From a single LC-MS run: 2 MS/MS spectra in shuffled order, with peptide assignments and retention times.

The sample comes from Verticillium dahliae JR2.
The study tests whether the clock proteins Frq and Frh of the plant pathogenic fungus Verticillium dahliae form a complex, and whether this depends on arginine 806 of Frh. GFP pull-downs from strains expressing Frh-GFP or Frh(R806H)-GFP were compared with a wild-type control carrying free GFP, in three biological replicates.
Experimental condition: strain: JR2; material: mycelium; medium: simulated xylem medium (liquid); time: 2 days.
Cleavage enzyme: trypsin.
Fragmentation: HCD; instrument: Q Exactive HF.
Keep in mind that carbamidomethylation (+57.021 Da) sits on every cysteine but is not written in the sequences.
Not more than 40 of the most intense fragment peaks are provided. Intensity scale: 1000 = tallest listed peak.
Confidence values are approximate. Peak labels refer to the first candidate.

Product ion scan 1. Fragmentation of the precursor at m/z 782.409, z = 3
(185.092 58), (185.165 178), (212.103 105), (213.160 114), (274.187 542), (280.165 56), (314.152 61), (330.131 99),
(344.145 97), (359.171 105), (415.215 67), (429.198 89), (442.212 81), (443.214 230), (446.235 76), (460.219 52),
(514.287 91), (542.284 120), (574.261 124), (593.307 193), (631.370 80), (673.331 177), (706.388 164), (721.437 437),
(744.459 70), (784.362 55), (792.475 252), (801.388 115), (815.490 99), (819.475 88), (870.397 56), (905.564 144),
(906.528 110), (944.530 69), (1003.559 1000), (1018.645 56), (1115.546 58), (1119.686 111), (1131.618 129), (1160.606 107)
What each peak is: y2 +VR = 274.187; y4 +GD = 446.235; y5 +F = 593.307; y6 +L = 706.388; y7 +L = 819.475; y9 +PS = 1003.559; y10 +Q = 1131.618; b2 +VL = 213.160; b4 +DD = 443.214; b5 +V = 542.284; b10 = 1115.546; a2 = 185.165; a5 = 514.287; int. PS = 185.092; int. PN = 212.103; int. DDV = 330.131; int. LDD = 344.145; int. PNF = 359.171; int. PNFT = 460.219; int. PNFTN = 574.261; int. PNFTNV = 673.331
ID: VLDDVPNFTNVQPSLLFGDVR
Confidence: almost certain, 99%
Next best: n/a
tR = 81.2 min

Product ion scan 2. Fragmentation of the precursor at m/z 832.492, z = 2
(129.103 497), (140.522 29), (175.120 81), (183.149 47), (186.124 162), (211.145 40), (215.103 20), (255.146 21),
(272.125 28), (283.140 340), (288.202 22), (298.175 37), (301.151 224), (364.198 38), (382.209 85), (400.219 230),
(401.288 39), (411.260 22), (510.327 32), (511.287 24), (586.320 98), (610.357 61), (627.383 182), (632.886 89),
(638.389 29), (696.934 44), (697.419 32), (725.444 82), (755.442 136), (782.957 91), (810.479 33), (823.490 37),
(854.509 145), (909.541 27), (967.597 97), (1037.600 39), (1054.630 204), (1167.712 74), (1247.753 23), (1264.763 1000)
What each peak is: y1 +R = 175.120; y2 +L = 288.202; y3 +I = 401.288; y5 +PE = 627.383; y6 +Q = 755.442; y7 +V = 854.509; y8 +L = 967.597; y9 +S = 1054.630; y10 +L = 1167.712; y11 +P = 1264.763; y11²⁺ = 632.886; y12²⁺ +K = 696.934; y13²⁺ +G = 725.444; y14²⁺ +N(deam) = 782.957; b2 +VN(deam) = 215.103; b3 +G = 272.125; b4 +K = 400.219; b6 +PL = 610.357; b8 +SL = 810.479; b9 +V = 909.541; b10 +Q = 1037.600; b4-H2O = 382.209; p-H2O²⁺ = 823.490; int. PL-CO = 183.149; int. GK = 186.124; int. PL = 211.145; int. PLS = 298.175; int. N(deam)GK = 301.151; int. PLSL = 411.260; int. PLSLV = 510.327; int. PLSLVQ = 638.389
ID: VN(deam)GKPLSLVQPEILR
Confidence: almost certain, 99%
Next best: n/a
tR = 52.7 min